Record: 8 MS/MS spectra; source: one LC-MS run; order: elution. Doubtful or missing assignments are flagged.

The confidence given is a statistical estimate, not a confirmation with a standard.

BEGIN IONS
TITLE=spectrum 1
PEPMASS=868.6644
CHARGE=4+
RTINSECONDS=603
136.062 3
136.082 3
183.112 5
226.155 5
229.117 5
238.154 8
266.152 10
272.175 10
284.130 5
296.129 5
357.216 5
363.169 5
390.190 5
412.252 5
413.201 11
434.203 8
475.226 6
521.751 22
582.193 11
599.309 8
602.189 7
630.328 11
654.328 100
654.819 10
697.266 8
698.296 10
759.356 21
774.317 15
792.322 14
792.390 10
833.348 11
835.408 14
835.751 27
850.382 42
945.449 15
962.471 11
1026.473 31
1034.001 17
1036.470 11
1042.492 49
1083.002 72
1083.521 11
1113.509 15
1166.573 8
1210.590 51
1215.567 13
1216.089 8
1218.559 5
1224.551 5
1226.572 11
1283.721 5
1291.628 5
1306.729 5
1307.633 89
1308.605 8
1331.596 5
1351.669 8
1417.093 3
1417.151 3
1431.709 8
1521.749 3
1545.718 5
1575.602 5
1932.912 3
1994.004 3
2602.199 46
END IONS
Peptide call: S(ph)PEHALFTKPVYDQTEQLPPAPWETQEPR - high, 90%
Annotated peaks: {"y11^2": 654.33, "y11": 1307.63, "b18^2": 1083.00, "y10": 1210.59, "y8": 1042.49, "b17^2": 1026.47, "y8^2": 521.75, "y6": 759.36, "b18-H3PO4^2": 1034.00, "y7": 945.45, "y9": 1113.51, "b21^2": 1215.57, "b18^2 13C": 1083.52, "y5": 630.33, "internal PPA": 266.15, "y2": 272.18, "y11^2 13C": 654.82, "b21^2 13C": 1216.09, "b6-H2O": 697.27, "b21-H3PO4^2": 1166.57, "b5": 602.19, "internal PVYD": 475.23, "internal KP": 226.16, "b3-H3PO4": 296.13}

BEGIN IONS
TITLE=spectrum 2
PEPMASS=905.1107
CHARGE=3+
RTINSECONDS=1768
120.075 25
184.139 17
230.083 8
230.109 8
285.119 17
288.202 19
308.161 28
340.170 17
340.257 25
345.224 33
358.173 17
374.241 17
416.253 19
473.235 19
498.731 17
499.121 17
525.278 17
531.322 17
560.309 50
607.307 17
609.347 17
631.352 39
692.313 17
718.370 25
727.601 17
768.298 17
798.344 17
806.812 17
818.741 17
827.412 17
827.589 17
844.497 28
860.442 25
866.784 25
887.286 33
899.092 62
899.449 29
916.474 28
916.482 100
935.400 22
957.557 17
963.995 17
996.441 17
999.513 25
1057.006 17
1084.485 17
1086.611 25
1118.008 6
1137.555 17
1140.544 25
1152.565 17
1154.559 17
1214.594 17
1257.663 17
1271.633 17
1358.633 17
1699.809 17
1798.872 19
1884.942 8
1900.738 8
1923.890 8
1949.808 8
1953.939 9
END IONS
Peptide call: LILFGGATALEGNSGGTGT(ph)PTSAGSAGIR - moderate, 80%; or LILFGGATALEGNSGGTGTPT(ph)SAGSAGIR - very low, 10%; or LILFGGATALEGNSGGTGTPTS(ph)AGSAGIR - very low, 5%
The peaks do not settle the modification site.
Annotated peaks (first sequence): {"y10": 916.48, "precursor-H2O^3": 899.09, "y6": 560.31, "y7": 631.35, "y3": 345.22, "precursor-NH3^3": 899.45, "b9": 844.50, "b3": 340.26, "y8": 718.37, "y11-H3PO4": 999.51, "b11": 1086.61, "y20^2": 935.40, "y2": 288.20, "y4": 416.25, "internal ILF": 374.24, "b10": 957.56, "y23^2": 1057.01, "y12": 1154.56, "y14-H3PO4": 1214.59, "b13": 1257.66, "y15-H3PO4": 1271.63, "y16-H3PO4": 1358.63, "b19-H3PO4": 1699.81, "internal GAT": 230.11, "y21-NH3": 1923.89}

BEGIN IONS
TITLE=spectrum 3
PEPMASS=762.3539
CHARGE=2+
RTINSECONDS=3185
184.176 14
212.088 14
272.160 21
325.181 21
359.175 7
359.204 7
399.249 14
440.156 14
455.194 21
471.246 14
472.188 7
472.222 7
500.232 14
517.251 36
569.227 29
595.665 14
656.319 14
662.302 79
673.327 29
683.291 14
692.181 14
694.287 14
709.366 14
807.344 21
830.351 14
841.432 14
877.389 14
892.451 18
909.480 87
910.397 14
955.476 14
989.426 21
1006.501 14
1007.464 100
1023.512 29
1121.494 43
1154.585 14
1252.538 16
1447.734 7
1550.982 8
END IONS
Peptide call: SALMNPNLNPTGS(ph)K - high, 85%; or SALMNPNLNPT(ph)GSK - very low, 15%
The peaks do not settle the modification site.
Annotated peaks (first sequence): {"y9": 1007.46, "y9-H3PO4": 909.48, "y10": 1121.49, "b5": 517.25, "y5": 569.23, "y10-H3PO4": 1023.51, "b3": 272.16, "y9-H2O": 989.43, "y11": 1252.54, "y5-H3PO4": 471.25, "b5-NH3": 500.23, "y6": 683.29, "b8": 841.43, "y8": 910.40, "b9": 955.48, "y11-H3PO4": 1154.59, "internal LMN": 359.18, "y4": 472.19}

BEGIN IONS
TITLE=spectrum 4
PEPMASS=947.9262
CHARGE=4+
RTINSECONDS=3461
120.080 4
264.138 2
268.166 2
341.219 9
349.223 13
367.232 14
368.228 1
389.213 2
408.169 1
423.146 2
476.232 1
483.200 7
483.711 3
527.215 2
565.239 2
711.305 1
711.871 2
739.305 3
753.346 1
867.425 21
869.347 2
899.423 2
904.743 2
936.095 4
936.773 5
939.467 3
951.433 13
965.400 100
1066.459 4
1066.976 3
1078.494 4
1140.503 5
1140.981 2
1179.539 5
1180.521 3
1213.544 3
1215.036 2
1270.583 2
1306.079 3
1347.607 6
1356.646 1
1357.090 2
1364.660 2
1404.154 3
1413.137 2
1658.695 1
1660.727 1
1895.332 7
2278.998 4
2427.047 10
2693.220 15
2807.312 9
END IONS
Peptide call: DYHDHIGLPYM(ox)NSVGTADEFFLATIPESSGS(ph)PPK - high, 85%
Annotated peaks: {"y9": 965.40, "y9-H3PO4": 867.43, "b24-H2O": 2693.22, "b8": 951.43, "b25-NH3": 2807.31, "y3": 341.22, "y9^2": 483.20, "b24-NH3^2": 1347.61, "y11": 1179.54, "b20": 2279.00, "b19^2": 1066.46, "Imm-F": 120.08, "y10": 1078.49, "y7": 739.31, "y9^2 13C": 483.71, "b25-NH3^2": 1404.15, "b21^2": 1213.54, "b19^2 13C": 1066.98, "internal GLP": 268.17, "y5": 565.24, "b8^2": 476.23, "b19^3": 711.31, "b14": 1658.70}

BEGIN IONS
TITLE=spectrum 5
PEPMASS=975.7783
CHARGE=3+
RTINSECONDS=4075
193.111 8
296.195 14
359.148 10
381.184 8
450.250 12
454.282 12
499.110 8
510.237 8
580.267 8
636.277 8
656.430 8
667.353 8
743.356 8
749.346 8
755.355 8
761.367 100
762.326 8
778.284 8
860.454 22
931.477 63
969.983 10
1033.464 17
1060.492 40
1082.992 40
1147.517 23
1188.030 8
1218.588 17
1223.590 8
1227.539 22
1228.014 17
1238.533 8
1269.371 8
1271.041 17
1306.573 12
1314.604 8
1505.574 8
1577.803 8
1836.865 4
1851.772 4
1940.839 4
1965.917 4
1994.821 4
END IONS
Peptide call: ISLASPAETS(ph)PDKGDASASEAVPDVTDSK - low, 55%; or ISLASPAETSPDKGDAS(ph)ASEAVPDVTDSK - very low, 20%; or ISLASPAET(ph)SPDKGDASASEAVPDVTDSK - very low, 10%; or ISLAS(ph)PAETSPDKGDASASEAVPDVTDSK - very low, 5%
The peaks do not settle the modification site.
Annotated peaks (first sequence): {"y7": 761.37, "y9": 931.48, "y10": 1060.49, "b22^2": 1082.99, "y11": 1147.52, "y8": 860.45, "y24^2": 1227.54, "y12": 1218.59, "b21^2": 1033.46, "y25^2": 1271.04, "b3-H2O": 296.20, "b5-H2O": 454.28, "y26^2": 1306.57, "y7^2": 381.18, "y7-H2O": 743.36, "b25^2": 1238.53, "b20": 1994.82}

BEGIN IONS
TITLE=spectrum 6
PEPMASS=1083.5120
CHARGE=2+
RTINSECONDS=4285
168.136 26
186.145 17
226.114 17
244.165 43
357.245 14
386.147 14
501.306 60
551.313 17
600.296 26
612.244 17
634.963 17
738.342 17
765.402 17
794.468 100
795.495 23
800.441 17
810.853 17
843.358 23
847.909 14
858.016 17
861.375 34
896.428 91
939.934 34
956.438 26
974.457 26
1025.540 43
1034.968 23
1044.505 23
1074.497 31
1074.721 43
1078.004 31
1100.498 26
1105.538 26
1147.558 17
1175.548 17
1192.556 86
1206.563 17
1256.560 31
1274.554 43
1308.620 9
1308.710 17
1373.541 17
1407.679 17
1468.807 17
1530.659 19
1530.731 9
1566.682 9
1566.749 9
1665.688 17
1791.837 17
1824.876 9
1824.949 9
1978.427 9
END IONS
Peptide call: LSSSPQC(cam)TLSGSS(ph)PPVGSLPK - moderate, 75%; or LSSSPQC(cam)TLSGS(ph)SPPVGSLPK - very low, 15%; or LSSSPQC(cam)TLS(ph)GSSPPVGSLPK - very low, 10%
The peaks do not settle the modification site.
Annotated peaks (first sequence): {"y8": 794.47, "y17^2": 896.43, "y12": 1192.56, "y5": 501.31, "b13-H3PO4": 1274.55, "y2": 244.17, "b8": 861.38, "y18^2": 939.93, "precursor-H2O^2": 1074.50, "b6": 600.30, "b9-H2O": 956.44, "b9": 974.46, "b11-H2O": 1100.50, "y11": 1105.54, "b8-H2O": 843.36, "b10-NH3": 1044.51, "internal PQ": 226.11, "internal PPVGSL": 551.31, "y12-NH3": 1175.55, "y14-H3PO4": 1308.71, "b16": 1665.69, "y17": 1791.84, "y3": 357.25, "internal PQC(cam)": 386.15, "y16^2": 847.91, "b15": 1566.68, "y15": 1566.75, "b19-H3PO4": 1824.88}

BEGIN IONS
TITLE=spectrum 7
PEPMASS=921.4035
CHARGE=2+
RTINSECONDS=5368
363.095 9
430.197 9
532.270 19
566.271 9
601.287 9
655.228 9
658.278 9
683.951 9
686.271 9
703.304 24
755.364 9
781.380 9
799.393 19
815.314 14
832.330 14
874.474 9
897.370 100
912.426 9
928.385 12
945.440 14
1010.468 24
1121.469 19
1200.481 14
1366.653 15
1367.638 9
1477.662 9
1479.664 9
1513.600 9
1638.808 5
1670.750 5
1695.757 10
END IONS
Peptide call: DC(cam)SLNIEIPTS(ph)PSSNK - high, 95%
Annotated peaks: {"y8": 897.37, "b6": 703.30, "y9": 1010.47, "y5": 532.27, "y8-H3PO4": 799.39, "y10-H2O": 1121.47, "y12": 1366.65, "b7": 832.33, "b7-NH3": 815.31, "b8": 945.44, "b8-NH3": 928.39, "b15": 1695.76, "b3": 363.10, "y6-H3PO4": 601.29, "b6-NH3": 686.27, "precursor-H2O^2": 912.43, "y12 13C": 1367.64, "y13": 1479.66}

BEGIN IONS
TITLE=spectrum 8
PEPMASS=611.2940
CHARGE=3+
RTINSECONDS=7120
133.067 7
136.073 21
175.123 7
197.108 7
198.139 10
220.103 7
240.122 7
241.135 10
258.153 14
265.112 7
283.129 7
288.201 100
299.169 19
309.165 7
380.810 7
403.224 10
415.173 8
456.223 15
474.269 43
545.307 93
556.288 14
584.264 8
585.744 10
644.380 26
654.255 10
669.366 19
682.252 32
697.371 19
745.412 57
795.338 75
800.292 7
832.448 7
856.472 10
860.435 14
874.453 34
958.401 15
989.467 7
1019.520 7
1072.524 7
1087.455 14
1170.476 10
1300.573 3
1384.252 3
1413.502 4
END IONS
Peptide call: TRS(ph)EQLYETVAADIR - high, 95%
Annotated peaks: {"y2": 288.20, "y5": 545.31, "b6": 795.34, "y7": 745.41, "y4": 474.27, "y8": 874.45, "b5": 682.25, "y6": 644.38, "b6-H3PO4": 697.37, "b7": 958.40, "b4-H3PO4": 456.22, "b8": 1087.46, "b2": 258.15, "b7-H3PO4": 860.44, "y3": 403.22, "b2-NH3": 241.14, "b9-H2O^2": 585.74, "a5": 654.26, "y8-H2O": 856.47, "b9-H2O": 1170.48, "b5-H3PO4": 584.26, "y1": 175.12, "b8-H3PO4": 989.47, "y9-H2O": 1019.52}

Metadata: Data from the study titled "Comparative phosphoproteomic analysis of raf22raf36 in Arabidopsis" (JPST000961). The sample was obtained from Arabidopsis thaliana. Peptides were generated by digestion with trypsin. Spectra were acquired on TripleTOF 5600.